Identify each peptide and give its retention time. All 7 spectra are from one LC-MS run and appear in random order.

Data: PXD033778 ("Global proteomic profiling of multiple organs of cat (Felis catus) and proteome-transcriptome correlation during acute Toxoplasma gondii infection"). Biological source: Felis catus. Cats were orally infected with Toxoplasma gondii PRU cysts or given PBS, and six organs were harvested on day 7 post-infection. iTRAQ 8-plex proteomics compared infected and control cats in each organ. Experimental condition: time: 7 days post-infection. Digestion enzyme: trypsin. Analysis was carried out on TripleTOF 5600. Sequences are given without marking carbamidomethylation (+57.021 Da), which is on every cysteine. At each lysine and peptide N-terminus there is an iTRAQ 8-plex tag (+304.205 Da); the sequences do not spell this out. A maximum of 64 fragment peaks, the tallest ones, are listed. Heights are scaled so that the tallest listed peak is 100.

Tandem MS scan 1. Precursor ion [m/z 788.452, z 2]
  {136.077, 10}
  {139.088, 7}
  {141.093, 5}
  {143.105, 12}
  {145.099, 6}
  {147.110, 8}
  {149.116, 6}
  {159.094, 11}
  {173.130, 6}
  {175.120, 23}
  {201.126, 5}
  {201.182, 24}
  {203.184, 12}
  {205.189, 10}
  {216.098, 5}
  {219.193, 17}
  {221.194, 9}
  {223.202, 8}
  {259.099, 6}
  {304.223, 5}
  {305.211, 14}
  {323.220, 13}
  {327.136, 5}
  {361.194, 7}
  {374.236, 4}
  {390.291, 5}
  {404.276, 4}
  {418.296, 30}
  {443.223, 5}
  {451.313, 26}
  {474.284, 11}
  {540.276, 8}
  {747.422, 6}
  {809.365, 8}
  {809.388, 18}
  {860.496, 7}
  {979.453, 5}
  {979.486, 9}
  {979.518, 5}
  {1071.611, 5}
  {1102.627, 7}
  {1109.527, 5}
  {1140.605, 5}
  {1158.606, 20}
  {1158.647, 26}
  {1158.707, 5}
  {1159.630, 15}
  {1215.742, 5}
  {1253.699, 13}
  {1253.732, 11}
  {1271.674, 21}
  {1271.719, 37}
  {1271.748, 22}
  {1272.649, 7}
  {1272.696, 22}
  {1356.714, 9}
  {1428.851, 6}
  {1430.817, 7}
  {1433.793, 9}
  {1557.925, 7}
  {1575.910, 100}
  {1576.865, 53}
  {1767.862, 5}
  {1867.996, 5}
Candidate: LSQNLLELWR (confidence 0.90)
Ion assignments:
  {136.077, 10} (?)
  {139.088, 7} (?)
  {141.093, 5} (?)
  {143.105, 12} (?)
  {145.099, 6} (?)
  {147.110, 8} (?)
  {149.116, 6} (?)
  {159.094, 11} (W immonium)
  {173.130, 6} (?)
  {175.120, 23} (y1+)
  {201.126, 5} (?)
  {201.182, 24} (?)
  {203.184, 12} (?)
  {205.189, 10} (?)
  {216.098, 5} (?)
  {219.193, 17} (?)
  {221.194, 9} (?)
  {223.202, 8} (?)
  {259.099, 6} (?)
  {304.223, 5} (?)
  {305.211, 14} (?)
  {323.220, 13} (?)
  {327.136, 5} (?)
  {361.194, 7} (y2+)
  {374.236, 4} (?)
  {390.291, 5} (?)
  {404.276, 4} (?)
  {418.296, 30} (b1+)
  {443.223, 5} (?)
  {451.313, 26} (?)
  {474.284, 11} (y3+)
  {540.276, 8} (?)
  {747.422, 6} (b4+)
  {809.365, 8} (?)
  {809.388, 18} (?)
  {860.496, 7} (?)
  {979.453, 5} (?)
  {979.486, 9} (?)
  {979.518, 5} (?)
  {1071.611, 5} (y8+)
  {1102.627, 7} (b7+)
  {1109.527, 5} (?)
  {1140.605, 5} (y9-H2O+)
  {1158.606, 20} (?)
  {1158.647, 26} (y9+)
  {1158.707, 5} (?)
  {1159.630, 15} (?)
  {1215.742, 5} (b8+)
  {1253.699, 13} (?)
  {1253.732, 11} (?)
  {1271.674, 21} (?)
  {1271.719, 37} (?)
  {1271.748, 22} (?)
  {1272.649, 7} (?)
  {1272.696, 22} (?)
  {1356.714, 9} (?)
  {1428.851, 6} (?)
  {1430.817, 7} (?)
  {1433.793, 9} (?)
  {1557.925, 7} (?)
  {1575.910, 100} (?)
  {1576.865, 53} (?)
  {1767.862, 5} (?)
  {1867.996, 5} (?)
RT: 49.7 min

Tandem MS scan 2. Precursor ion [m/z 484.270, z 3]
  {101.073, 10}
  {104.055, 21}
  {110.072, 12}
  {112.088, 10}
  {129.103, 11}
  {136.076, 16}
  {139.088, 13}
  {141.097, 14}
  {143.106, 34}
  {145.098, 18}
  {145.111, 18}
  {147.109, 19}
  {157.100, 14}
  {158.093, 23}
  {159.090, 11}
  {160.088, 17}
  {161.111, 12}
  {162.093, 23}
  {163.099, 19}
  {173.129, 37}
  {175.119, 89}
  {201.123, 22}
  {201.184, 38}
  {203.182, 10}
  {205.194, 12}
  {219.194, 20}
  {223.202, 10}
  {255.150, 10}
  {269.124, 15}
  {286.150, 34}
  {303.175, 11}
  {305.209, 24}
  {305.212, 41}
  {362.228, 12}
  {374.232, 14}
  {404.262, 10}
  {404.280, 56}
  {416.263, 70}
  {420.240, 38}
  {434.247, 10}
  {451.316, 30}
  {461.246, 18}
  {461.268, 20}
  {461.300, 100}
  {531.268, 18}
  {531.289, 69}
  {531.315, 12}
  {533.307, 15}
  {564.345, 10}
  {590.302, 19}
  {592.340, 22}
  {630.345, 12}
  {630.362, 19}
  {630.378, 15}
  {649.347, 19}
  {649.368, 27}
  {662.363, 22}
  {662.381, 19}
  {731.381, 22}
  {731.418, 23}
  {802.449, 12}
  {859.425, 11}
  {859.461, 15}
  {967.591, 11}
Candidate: VGMGATVDIQR (confidence 0.99)
Ion assignments:
  {101.073, 10} (?)
  {104.055, 21} (M immonium)
  {110.072, 12} (?)
  {112.088, 10} (R-NH3 immonium)
  {129.103, 11} (?)
  {136.076, 16} (?)
  {139.088, 13} (?)
  {141.097, 14} (?)
  {143.106, 34} (?)
  {145.098, 18} (?)
  {145.111, 18} (?)
  {147.109, 19} (?)
  {157.100, 14} (?)
  {158.093, 23} (y1-NH3+)
  {159.090, 11} (?)
  {160.088, 17} (?)
  {161.111, 12} (?)
  {162.093, 23} (?)
  {163.099, 19} (?)
  {173.129, 37} (internal TV-CO)
  {175.119, 89} (y1+)
  {201.123, 22} (internal TV)
  {201.184, 38} (?)
  {203.182, 10} (?)
  {205.194, 12} (?)
  {219.194, 20} (?)
  {223.202, 10} (?)
  {255.150, 10} (?)
  {269.124, 15} (?)
  {286.150, 34} (y2-NH3+)
  {303.175, 11} (y2+)
  {305.209, 24} (?)
  {305.212, 41} (intact tag)
  {362.228, 12} (?)
  {374.232, 14} (?)
  {404.262, 10} (?)
  {404.280, 56} (b1+)
  {416.263, 70} (y3+)
  {420.240, 38} (?)
  {434.247, 10} (?)
  {451.316, 30} (?)
  {461.246, 18} (?)
  {461.268, 20} (?)
  {461.300, 100} (b2+)
  {531.268, 18} (?)
  {531.289, 69} (y4+)
  {531.315, 12} (?)
  {533.307, 15} (?)
  {564.345, 10} (a3+)
  {590.302, 19} (?)
  {592.340, 22} (b3+)
  {630.345, 12} (?)
  {630.362, 19} (y5+)
  {630.378, 15} (?)
  {649.347, 19} (?)
  {649.368, 27} (b4+)
  {662.363, 22} (?)
  {662.381, 19} (?)
  {731.381, 22} (?)
  {731.418, 23} (y6+)
  {802.449, 12} (y7+)
  {859.425, 11} (?)
  {859.461, 15} (y8+)
  {967.591, 11} (?)
RT: 25.4 min

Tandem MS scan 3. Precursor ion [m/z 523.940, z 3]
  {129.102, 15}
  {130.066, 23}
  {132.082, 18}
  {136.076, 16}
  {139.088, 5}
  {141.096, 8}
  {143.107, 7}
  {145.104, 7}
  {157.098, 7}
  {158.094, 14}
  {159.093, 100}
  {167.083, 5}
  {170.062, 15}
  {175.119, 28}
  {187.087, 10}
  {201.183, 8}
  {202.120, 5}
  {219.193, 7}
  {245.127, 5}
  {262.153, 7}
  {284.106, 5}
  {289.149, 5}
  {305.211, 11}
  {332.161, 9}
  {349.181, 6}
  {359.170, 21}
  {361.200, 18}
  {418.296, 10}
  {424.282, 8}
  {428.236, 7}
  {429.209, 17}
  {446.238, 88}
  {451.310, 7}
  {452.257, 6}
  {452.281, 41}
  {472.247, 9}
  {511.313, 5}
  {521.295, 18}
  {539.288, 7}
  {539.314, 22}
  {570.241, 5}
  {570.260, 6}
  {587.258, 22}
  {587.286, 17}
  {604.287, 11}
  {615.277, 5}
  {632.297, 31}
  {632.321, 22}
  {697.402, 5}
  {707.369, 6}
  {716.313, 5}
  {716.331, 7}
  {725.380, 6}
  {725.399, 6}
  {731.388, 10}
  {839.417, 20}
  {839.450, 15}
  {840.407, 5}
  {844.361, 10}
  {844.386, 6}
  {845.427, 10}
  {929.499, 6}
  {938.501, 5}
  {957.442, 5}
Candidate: FSWNVWPSSR (confidence 0.99)
Ion assignments:
  {129.102, 15} (?)
  {130.066, 23} (?)
  {132.082, 18} (?)
  {136.076, 16} (?)
  {139.088, 5} (?)
  {141.096, 8} (?)
  {143.107, 7} (?)
  {145.104, 7} (?)
  {157.098, 7} (?)
  {158.094, 14} (y1-NH3+)
  {159.093, 100} (W immonium)
  {167.083, 5} (?)
  {170.062, 15} (?)
  {175.119, 28} (y1+)
  {187.087, 10} (?)
  {201.183, 8} (?)
  {202.120, 5} (?)
  {219.193, 7} (?)
  {245.127, 5} (y2-NH3+)
  {262.153, 7} (y2+)
  {284.106, 5} (?)
  {289.149, 5} (?)
  {305.211, 11} (intact tag)
  {332.161, 9} (y3-NH3+)
  {349.181, 6} (y3+)
  {359.170, 21} (?)
  {361.200, 18} (?)
  {418.296, 10} (?)
  {424.282, 8} (a1+)
  {428.236, 7} (?)
  {429.209, 17} (y4-NH3+)
  {446.238, 88} (y4+)
  {451.310, 7} (?)
  {452.257, 6} (?)
  {452.281, 41} (b1+)
  {472.247, 9} (?)
  {511.313, 5} (a2+)
  {521.295, 18} (b2-H2O+)
  {539.288, 7} (?)
  {539.314, 22} (b2+)
  {570.241, 5} (?)
  {570.260, 6} (?)
  {587.258, 22} (?)
  {587.286, 17} (?)
  {604.287, 11} (?)
  {615.277, 5} (y5-NH3+)
  {632.297, 31} (?)
  {632.321, 22} (y5+)
  {697.402, 5} (a3+)
  {707.369, 6} (b3-H2O+)
  {716.313, 5} (?)
  {716.331, 7} (?)
  {725.380, 6} (?)
  {725.399, 6} (b3+)
  {731.388, 10} (y6+)
  {839.417, 20} (?)
  {839.450, 15} (b4+)
  {840.407, 5} (?)
  {844.361, 10} (?)
  {844.386, 6} (?)
  {845.427, 10} (y7+)
  {929.499, 6} (?)
  {938.501, 5} (b5+)
  {957.442, 5} (?)
RT: 43.4 min

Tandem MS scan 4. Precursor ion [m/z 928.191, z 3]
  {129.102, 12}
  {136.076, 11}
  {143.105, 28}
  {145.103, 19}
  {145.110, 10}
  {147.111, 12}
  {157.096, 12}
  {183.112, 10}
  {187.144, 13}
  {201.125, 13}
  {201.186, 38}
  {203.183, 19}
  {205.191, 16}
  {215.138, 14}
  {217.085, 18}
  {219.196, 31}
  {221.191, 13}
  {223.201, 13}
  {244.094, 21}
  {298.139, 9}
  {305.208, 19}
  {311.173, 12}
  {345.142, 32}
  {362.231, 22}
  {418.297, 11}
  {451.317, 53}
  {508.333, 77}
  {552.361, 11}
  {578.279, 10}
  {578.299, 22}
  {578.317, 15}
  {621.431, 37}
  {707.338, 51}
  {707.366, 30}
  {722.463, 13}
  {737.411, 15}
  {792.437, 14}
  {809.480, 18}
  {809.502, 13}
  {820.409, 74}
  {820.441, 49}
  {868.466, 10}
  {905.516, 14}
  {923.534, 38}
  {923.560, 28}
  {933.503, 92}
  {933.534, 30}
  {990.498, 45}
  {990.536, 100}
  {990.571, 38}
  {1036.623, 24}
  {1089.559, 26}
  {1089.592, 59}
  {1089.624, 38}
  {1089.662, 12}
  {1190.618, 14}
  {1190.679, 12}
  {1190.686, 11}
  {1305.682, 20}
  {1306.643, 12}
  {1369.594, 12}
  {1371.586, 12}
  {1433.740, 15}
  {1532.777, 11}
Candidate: GTDELLGVTDQVTIINSTLGK (confidence 0.99)
Ion assignments:
  {129.102, 12} (?)
  {136.076, 11} (?)
  {143.105, 28} (?)
  {145.103, 19} (?)
  {145.110, 10} (?)
  {147.111, 12} (?)
  {157.096, 12} (?)
  {183.112, 10} (?)
  {187.144, 13} (?)
  {201.125, 13} (?)
  {201.186, 38} (?)
  {203.183, 19} (?)
  {205.191, 16} (?)
  {215.138, 14} (?)
  {217.085, 18} (?)
  {219.196, 31} (?)
  {221.191, 13} (?)
  {223.201, 13} (?)
  {244.094, 21} (?)
  {298.139, 9} (?)
  {305.208, 19} (?)
  {311.173, 12} (?)
  {345.142, 32} (internal TDQ)
  {362.231, 22} (b1+)
  {418.297, 11} (?)
  {451.317, 53} (y1+)
  {508.333, 77} (y2+)
  {552.361, 11} (?)
  {578.279, 10} (?)
  {578.299, 22} (?)
  {578.317, 15} (b3+)
  {621.431, 37} (y3+)
  {707.338, 51} (b4+)
  {707.366, 30} (?)
  {722.463, 13} (y4+)
  {737.411, 15} (?)
  {792.437, 14} (a5+)
  {809.480, 18} (?)
  {809.502, 13} (y5+)
  {820.409, 74} (?)
  {820.441, 49} (b5+)
  {868.466, 10} (?)
  {905.516, 14} (?)
  {923.534, 38} (y6+)
  {923.560, 28} (?)
  {933.503, 92} (?)
  {933.534, 30} (b6+)
  {990.498, 45} (?)
  {990.536, 100} (b7+)
  {990.571, 38} (?)
  {1036.623, 24} (y7+)
  {1089.559, 26} (?)
  {1089.592, 59} (?)
  {1089.624, 38} (b8+)
  {1089.662, 12} (?)
  {1190.618, 14} (?)
  {1190.679, 12} (b9+)
  {1190.686, 11} (?)
  {1305.682, 20} (b10+)
  {1306.643, 12} (?)
  {1369.594, 12} (?)
  {1371.586, 12} (?)
  {1433.740, 15} (b11+)
  {1532.777, 11} (?)
RT: 47.9 min

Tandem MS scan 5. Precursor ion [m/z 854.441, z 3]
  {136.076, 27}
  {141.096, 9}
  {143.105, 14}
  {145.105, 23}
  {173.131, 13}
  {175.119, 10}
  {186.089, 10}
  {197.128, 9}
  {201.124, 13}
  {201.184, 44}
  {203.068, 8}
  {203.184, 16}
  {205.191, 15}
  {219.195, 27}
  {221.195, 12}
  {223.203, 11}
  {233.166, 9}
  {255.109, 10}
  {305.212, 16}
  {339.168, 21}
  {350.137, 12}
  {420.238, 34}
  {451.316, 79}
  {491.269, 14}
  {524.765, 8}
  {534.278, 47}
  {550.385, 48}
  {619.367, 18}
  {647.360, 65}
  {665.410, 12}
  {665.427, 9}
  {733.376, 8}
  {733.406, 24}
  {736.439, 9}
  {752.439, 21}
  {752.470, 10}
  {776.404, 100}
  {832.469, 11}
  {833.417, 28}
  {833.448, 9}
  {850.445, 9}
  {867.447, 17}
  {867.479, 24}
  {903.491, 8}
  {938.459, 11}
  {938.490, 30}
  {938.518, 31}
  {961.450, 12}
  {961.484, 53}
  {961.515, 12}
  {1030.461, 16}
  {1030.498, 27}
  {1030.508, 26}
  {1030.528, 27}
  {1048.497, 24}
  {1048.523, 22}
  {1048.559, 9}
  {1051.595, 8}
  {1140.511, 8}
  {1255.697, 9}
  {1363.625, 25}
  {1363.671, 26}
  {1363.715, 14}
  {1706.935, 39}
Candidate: DNLEGQSLSDFLADSDVK (confidence 0.99)
Ion assignments:
  {136.076, 27} (?)
  {141.096, 9} (?)
  {143.105, 14} (?)
  {145.105, 23} (?)
  {173.131, 13} (?)
  {175.119, 10} (?)
  {186.089, 10} (?)
  {197.128, 9} (?)
  {201.124, 13} (internal SL)
  {201.184, 44} (?)
  {203.068, 8} (?)
  {203.184, 16} (?)
  {205.191, 15} (?)
  {219.195, 27} (?)
  {221.195, 12} (?)
  {223.203, 11} (?)
  {233.166, 9} (?)
  {255.109, 10} (?)
  {305.212, 16} (intact tag)
  {339.168, 21} (?)
  {350.137, 12} (?)
  {420.238, 34} (b1+)
  {451.316, 79} (y1+)
  {491.269, 14} (?)
  {524.765, 8} (?)
  {534.278, 47} (b2+)
  {550.385, 48} (y2+)
  {619.367, 18} (a3+)
  {647.360, 65} (b3+)
  {665.410, 12} (y3+)
  {665.427, 9} (?)
  {733.376, 8} (?)
  {733.406, 24} (?)
  {736.439, 9} (?)
  {752.439, 21} (y4+)
  {752.470, 10} (?)
  {776.404, 100} (b4+)
  {832.469, 11} (?)
  {833.417, 28} (b5+)
  {833.448, 9} (?)
  {850.445, 9} (y5-NH3+)
  {867.447, 17} (?)
  {867.479, 24} (y5+)
  {903.491, 8} (?)
  {938.459, 11} (?)
  {938.490, 30} (?)
  {938.518, 31} (y6+)
  {961.450, 12} (?)
  {961.484, 53} (b6+)
  {961.515, 12} (?)
  {1030.461, 16} (?)
  {1030.498, 27} (?)
  {1030.508, 26} (b7-H2O+)
  {1030.528, 27} (?)
  {1048.497, 24} (?)
  {1048.523, 22} (b7+)
  {1048.559, 9} (?)
  {1051.595, 8} (y7+)
  {1140.511, 8} (?)
  {1255.697, 9} (?)
  {1363.625, 25} (?)
  {1363.671, 26} (b10+)
  {1363.715, 14} (?)
  {1706.935, 39} (?)
RT: 43.2 min

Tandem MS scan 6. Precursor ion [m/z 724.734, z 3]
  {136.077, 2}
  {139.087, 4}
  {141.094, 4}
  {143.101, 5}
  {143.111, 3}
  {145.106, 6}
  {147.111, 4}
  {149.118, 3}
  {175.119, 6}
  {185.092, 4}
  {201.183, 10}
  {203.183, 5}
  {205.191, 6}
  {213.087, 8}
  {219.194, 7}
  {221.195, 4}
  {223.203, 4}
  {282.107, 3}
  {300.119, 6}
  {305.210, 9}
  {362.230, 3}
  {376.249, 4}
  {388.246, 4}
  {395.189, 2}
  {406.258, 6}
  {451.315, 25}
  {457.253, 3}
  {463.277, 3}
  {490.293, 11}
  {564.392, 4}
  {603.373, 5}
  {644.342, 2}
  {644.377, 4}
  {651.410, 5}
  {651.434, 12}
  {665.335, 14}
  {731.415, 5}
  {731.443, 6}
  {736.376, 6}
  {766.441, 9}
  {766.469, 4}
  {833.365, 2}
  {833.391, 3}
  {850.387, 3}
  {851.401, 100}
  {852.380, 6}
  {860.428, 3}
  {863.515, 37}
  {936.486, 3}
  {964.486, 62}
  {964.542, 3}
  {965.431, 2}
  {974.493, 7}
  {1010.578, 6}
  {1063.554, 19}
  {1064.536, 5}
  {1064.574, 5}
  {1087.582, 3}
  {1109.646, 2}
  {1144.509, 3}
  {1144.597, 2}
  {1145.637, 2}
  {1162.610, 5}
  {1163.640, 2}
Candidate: TGSDADLVVFPDSLK (confidence 0.99)
Ion assignments:
  {136.077, 2} (?)
  {139.087, 4} (?)
  {141.094, 4} (?)
  {143.101, 5} (?)
  {143.111, 3} (?)
  {145.106, 6} (?)
  {147.111, 4} (?)
  {149.118, 3} (?)
  {175.119, 6} (?)
  {185.092, 4} (internal PD-CO)
  {201.183, 10} (?)
  {203.183, 5} (?)
  {205.191, 6} (?)
  {213.087, 8} (internal PD)
  {219.194, 7} (?)
  {221.195, 4} (?)
  {223.203, 4} (?)
  {282.107, 3} (internal PDS-H2O)
  {300.119, 6} (internal PDS)
  {305.210, 9} (intact tag)
  {362.230, 3} (?)
  {376.249, 4} (?)
  {388.246, 4} (?)
  {395.189, 2} (?)
  {406.258, 6} (b1+)
  {451.315, 25} (y1+)
  {457.253, 3} (?)
  {463.277, 3} (b2+)
  {490.293, 11} (?)
  {564.392, 4} (y2+)
  {603.373, 5} (?)
  {644.342, 2} (?)
  {644.377, 4} (?)
  {651.410, 5} (?)
  {651.434, 12} (y3+)
  {665.335, 14} (b4+)
  {731.415, 5} (?)
  {731.443, 6} (?)
  {736.376, 6} (b5+)
  {766.441, 9} (?)
  {766.469, 4} (y4+)
  {833.365, 2} (?)
  {833.391, 3} (b6-H2O+)
  {850.387, 3} (?)
  {851.401, 100} (b6+)
  {852.380, 6} (?)
  {860.428, 3} (?)
  {863.515, 37} (y5+)
  {936.486, 3} (a7+)
  {964.486, 62} (b7+)
  {964.542, 3} (?)
  {965.431, 2} (?)
  {974.493, 7} (?)
  {1010.578, 6} (y6+)
  {1063.554, 19} (b8+)
  {1064.536, 5} (?)
  {1064.574, 5} (?)
  {1087.582, 3} (?)
  {1109.646, 2} (y7+)
  {1144.509, 3} (?)
  {1144.597, 2} (b9-H2O+)
  {1145.637, 2} (?)
  {1162.610, 5} (b9+)
  {1163.640, 2} (?)
RT: 39.0 min

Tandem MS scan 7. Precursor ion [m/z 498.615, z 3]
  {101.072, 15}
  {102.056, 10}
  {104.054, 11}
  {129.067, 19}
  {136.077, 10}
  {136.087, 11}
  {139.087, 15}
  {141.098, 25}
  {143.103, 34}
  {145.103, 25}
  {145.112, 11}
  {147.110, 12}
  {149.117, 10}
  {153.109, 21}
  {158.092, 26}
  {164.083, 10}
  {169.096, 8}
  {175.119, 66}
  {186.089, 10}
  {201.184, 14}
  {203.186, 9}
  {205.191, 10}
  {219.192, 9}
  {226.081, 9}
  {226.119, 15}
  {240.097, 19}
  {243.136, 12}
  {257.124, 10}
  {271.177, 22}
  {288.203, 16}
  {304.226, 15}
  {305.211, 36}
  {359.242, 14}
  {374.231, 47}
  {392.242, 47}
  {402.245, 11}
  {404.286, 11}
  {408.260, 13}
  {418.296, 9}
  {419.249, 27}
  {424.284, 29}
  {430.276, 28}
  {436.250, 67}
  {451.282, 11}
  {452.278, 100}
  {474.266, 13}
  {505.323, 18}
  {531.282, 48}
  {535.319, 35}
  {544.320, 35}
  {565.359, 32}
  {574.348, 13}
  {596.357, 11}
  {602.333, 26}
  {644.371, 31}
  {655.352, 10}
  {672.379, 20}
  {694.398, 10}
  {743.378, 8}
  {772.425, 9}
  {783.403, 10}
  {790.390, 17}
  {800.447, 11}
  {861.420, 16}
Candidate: FLEQQNAALR (confidence 0.99)
Ion assignments:
  {101.072, 15} (?)
  {102.056, 10} (E immonium)
  {104.054, 11} (?)
  {129.067, 19} (?)
  {136.077, 10} (?)
  {136.087, 11} (?)
  {139.087, 15} (?)
  {141.098, 25} (?)
  {143.103, 34} (?)
  {145.103, 25} (?)
  {145.112, 11} (?)
  {147.110, 12} (?)
  {149.117, 10} (?)
  {153.109, 21} (?)
  {158.092, 26} (y1-NH3+)
  {164.083, 10} (?)
  {169.096, 8} (?)
  {175.119, 66} (y1+)
  {186.089, 10} (?)
  {201.184, 14} (?)
  {203.186, 9} (?)
  {205.191, 10} (?)
  {219.192, 9} (?)
  {226.081, 9} (?)
  {226.119, 15} (?)
  {240.097, 19} (?)
  {243.136, 12} (?)
  {257.124, 10} (internal NAA)
  {271.177, 22} (y2-NH3+)
  {288.203, 16} (y2+)
  {304.226, 15} (?)
  {305.211, 36} (intact tag)
  {359.242, 14} (y3+)
  {374.231, 47} (?)
  {392.242, 47} (?)
  {402.245, 11} (?)
  {404.286, 11} (?)
  {408.260, 13} (?)
  {418.296, 9} (?)
  {419.249, 27} (?)
  {424.284, 29} (a1+)
  {430.276, 28} (y4+)
  {436.250, 67} (?)
  {451.282, 11} (?)
  {452.278, 100} (b1+)
  {474.266, 13} (?)
  {505.323, 18} (?)
  {531.282, 48} (?)
  {535.319, 35} (?)
  {544.320, 35} (y5+)
  {565.359, 32} (b2+)
  {574.348, 13} (?)
  {596.357, 11} (?)
  {602.333, 26} (?)
  {644.371, 31} (?)
  {655.352, 10} (y6-NH3+)
  {672.379, 20} (y6+)
  {694.398, 10} (b3+)
  {743.378, 8} (?)
  {772.425, 9} (?)
  {783.403, 10} (y7-NH3+)
  {790.390, 17} (?)
  {800.447, 11} (y7+)
  {861.420, 16} (?)
RT: 29.2 min